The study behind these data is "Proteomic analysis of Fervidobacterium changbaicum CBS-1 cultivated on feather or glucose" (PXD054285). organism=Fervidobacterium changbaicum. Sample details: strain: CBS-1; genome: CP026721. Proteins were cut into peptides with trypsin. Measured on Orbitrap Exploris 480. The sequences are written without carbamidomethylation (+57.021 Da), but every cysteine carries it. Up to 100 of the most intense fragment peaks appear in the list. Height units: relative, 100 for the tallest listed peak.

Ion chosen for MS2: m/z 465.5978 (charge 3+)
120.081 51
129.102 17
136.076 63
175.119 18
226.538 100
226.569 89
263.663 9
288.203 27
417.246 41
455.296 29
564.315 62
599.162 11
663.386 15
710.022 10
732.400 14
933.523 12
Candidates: {"KVNIYNVFELR": "near certain, 99%"}
Modified residues: none; Molecular formula: C65H103N17O17; Intensity explained: 56%; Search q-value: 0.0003; Organism: Fervidobacterium changbaicum; Order not fixed by the main ion series: K1-I4, Y5-N6
Matched peaks:
m/z 136.076: imm Y
m/z 564.315: y4
m/z 120.081: imm F
m/z 417.246: y3
m/z 455.296: b4
m/z 288.203: y2
m/z 175.119: y1
m/z 663.386: y5
m/z 732.400: b6